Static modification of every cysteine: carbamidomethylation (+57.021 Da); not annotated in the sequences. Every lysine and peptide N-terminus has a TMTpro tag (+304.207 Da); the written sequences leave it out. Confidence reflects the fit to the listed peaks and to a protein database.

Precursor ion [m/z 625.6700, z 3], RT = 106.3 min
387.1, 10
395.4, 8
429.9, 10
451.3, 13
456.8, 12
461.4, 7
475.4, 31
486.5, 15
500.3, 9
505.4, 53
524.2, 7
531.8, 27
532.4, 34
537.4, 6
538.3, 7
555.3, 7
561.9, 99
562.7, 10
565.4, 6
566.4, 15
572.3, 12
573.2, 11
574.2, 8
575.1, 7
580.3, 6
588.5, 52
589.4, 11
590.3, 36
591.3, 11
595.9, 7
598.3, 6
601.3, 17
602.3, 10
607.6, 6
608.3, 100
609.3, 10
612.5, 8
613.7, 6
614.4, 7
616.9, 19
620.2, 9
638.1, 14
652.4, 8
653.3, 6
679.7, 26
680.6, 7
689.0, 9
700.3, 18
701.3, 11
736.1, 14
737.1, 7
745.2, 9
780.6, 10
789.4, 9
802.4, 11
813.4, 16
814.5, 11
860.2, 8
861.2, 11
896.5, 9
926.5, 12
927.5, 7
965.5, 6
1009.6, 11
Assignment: FLSHCLLVTLACH (0.99)
Modifications: only the fixed ones | Molecular formula: C78[13C]7H136N20[15N]2O21S2 | Precursor mass error: +0.8 ppm | Intensity explained: 30% | Bond coverage: 10 of 12 | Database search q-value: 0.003 | Neutral mass: 1873.988 Da | Peptide ends: one end was not made by the enzyme | Order taken from the database: F1-L2, C12-H13
Peak labels: b7++ 588.5 | b5++ or y12+++ 475.4 | b6++ 531.8 | y6+ 700.3 | y5+ 601.3 | y7+ 813.4 | b8++ 638.1 | b10-H2O++ 736.1 | y8+ 926.5 | y7+ isotope 814.5 | y3+ 387.1 | b11++ 780.6 | b10++ 745.2 | y4+ 500.3 | b4+ 789.4 | b3+ 652.4 | y10++ 612.5 | b4++ 395.4 | y8+ isotope 927.5 | b2+ 565.4 | a2+ 537.4

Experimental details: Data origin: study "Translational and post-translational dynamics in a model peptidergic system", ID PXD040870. Sample organism: Rattus norvegicus. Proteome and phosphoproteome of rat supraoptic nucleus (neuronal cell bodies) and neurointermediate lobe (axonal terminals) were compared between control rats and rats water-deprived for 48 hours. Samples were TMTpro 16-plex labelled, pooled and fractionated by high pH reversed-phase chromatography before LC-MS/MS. Tissue lysed, trypsin digested, TMTpro 16-plex labelled and pooled; high pH reversed-phase fractionation (20 fractions) or TiO2/FeNTA phosphopeptide enrichment; nano-LC Orbitrap Fusion Lumos, SPS-MS3. Conditions of this sample: strain: Sprague Dawley; material: supraoptic nucleus (neuronal cell bodies); group: treatments mixed within TMT plex: control and 48 h water deprivation; fraction: 13. Enzyme: trypsin. Recorded with CID fragmentation (instrument: Orbitrap Fusion Lumos). Fragments were measured at unit resolution, so match them within 0.5 m/z.